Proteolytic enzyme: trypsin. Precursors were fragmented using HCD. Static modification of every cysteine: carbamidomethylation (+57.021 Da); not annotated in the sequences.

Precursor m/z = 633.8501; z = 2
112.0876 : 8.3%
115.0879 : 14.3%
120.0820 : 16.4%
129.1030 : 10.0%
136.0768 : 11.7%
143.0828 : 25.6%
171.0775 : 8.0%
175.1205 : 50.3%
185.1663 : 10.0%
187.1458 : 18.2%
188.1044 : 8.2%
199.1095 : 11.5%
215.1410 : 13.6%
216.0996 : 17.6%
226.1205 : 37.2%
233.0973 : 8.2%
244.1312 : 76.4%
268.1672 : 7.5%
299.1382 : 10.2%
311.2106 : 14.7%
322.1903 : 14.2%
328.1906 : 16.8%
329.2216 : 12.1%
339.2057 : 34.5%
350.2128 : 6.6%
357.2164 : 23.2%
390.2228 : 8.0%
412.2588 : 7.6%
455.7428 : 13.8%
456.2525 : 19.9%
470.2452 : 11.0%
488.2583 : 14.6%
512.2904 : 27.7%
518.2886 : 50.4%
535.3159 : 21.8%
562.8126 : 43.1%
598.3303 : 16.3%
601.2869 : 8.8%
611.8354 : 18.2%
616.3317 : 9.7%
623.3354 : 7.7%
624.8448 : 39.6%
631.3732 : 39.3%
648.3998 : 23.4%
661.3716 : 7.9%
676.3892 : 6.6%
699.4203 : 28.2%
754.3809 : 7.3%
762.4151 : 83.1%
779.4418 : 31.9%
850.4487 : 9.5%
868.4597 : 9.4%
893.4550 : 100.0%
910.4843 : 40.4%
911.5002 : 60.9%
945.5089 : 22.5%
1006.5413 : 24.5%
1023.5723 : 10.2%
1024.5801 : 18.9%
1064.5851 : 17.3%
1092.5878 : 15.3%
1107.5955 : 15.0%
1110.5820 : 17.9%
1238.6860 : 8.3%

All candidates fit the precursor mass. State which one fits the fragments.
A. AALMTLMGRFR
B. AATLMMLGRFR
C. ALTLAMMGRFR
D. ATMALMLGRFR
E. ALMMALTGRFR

B; AATLMMLGRFR.

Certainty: 0.99
Identified fragments:
R-NH3 immonium 112.0876
a_2 115.0879
F immonium 120.0820
b_2 143.0828
y_1 175.1205
internal TL-CO 187.1458
internal TL 215.1410
b_3-H2O 226.1205
b_3 244.1312
y_2 322.1903
a_4 329.2216
b_4-H2O 339.2057
b_4 357.2164
y_6^2 390.2228
y_7^2 455.7428
b_5-H2O 470.2452
b_5 488.2583
y_8^2 512.2904
y_4-NH3 518.2886
y_4 535.3159
y_9^2 562.8126
y_10^2 598.3303
b_6-H2O 601.2869
precursor-H2O^2 624.8448
y_5-NH3 631.3732
y_5 648.3998
y_6-NH3 762.4151
y_6 779.4418
y_7-NH3 893.4550
y_7 910.4843
b_9 945.5089
y_8-NH3 1006.5413
y_8 1023.5723
a_10 1064.5851
b_10 1092.5878
y_9-NH3 1107.5955